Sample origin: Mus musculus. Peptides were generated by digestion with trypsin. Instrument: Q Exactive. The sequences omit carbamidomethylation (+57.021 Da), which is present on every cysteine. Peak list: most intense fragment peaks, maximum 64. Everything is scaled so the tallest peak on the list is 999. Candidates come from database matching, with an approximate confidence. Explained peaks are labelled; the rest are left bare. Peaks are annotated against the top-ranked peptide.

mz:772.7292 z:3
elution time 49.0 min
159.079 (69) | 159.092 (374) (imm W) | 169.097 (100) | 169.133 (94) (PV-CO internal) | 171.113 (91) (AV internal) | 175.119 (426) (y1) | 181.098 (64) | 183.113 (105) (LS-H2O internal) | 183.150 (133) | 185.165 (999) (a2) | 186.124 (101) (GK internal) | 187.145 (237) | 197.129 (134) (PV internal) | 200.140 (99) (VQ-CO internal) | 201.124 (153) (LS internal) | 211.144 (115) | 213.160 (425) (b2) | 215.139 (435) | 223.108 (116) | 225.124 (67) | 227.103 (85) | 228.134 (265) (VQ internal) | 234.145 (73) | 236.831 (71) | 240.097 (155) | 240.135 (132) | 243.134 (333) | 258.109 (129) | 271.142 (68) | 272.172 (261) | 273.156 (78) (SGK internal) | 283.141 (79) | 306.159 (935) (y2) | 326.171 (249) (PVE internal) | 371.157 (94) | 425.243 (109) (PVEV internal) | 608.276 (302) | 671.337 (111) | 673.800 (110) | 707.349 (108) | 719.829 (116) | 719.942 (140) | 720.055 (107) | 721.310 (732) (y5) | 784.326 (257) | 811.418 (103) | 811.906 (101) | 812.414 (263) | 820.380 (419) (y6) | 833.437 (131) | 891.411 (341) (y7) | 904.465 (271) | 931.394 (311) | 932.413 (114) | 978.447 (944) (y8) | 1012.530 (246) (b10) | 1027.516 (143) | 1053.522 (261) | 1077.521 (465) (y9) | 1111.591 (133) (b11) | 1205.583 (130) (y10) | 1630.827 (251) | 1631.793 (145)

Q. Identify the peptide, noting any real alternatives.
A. VLSDSGKPVEVQVSAVWNDMR
Conf.: 99%

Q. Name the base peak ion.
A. The ion at m/z 185.165 is a2, corresponding to the first 2 residues (VL), charge 1+, minus CO.

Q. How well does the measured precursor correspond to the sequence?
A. By calculation the m/z is 772.7266, which means an error of +3.4 ppm.